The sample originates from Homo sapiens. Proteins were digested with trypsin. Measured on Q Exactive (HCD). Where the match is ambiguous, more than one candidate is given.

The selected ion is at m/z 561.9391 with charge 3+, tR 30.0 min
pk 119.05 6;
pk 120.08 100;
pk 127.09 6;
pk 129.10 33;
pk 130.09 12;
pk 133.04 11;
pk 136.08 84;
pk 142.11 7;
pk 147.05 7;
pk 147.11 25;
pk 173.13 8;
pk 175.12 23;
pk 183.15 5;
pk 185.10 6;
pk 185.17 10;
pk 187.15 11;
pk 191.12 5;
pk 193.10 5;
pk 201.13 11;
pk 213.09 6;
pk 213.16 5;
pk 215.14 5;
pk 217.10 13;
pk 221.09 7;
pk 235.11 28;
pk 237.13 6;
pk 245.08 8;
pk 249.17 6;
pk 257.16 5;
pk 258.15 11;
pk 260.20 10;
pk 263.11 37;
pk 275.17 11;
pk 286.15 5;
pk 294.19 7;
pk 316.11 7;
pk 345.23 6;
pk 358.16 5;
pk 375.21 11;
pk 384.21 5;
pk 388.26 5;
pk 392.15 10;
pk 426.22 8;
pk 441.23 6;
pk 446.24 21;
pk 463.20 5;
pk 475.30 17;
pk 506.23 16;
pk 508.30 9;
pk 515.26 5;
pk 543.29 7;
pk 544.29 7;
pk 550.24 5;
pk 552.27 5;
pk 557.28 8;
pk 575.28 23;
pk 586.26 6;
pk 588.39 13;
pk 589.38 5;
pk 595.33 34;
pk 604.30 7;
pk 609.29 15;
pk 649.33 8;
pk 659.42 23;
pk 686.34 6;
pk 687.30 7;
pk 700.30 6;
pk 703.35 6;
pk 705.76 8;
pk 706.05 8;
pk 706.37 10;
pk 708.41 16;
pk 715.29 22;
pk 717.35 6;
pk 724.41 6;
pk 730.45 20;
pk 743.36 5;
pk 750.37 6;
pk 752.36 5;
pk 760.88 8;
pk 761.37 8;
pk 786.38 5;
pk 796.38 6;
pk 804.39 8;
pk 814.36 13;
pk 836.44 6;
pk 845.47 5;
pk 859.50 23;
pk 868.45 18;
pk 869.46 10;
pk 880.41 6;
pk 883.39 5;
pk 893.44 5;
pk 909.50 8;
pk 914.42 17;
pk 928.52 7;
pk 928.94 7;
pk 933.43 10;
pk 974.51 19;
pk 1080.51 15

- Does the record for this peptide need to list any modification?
  Modifications to report: none.

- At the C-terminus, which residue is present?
  R, arginine.

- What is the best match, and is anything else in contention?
  YGFVHFETQEAAER
How sure: 99%

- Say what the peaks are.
  - 120.08: imm F
- 136.08: imm Y
- 175.12: y1
- 193.10: a2
- 221.09: b2
- 375.21: y3
- 384.21: internal-FVH
- 446.24: y4
- 506.23: internal-FETQ
- 557.28: y5-H2O
- 575.28: y5
- 604.30: b5
- 609.29: y10++
- 703.35: y6
- 752.36: y13-NH3++
- 760.88: y13++
- 786.38: y7-H2O
- 804.39: y7
- 880.41: b7
- 933.43: y8
- 1080.51: y9

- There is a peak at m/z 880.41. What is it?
  m/z 880.41 corresponds to b7, i.e. the first 7 residues (YGFVHFE), charge 1+.

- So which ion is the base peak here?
  The peak at m/z 120.08 belongs to imm F, i.e. the immonium ion of phenylalanine.

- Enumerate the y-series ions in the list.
  y1, y3, y4, y5, y6, y7, y8, y9, y10 and y13.

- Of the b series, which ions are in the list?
  b2, b5 and b7.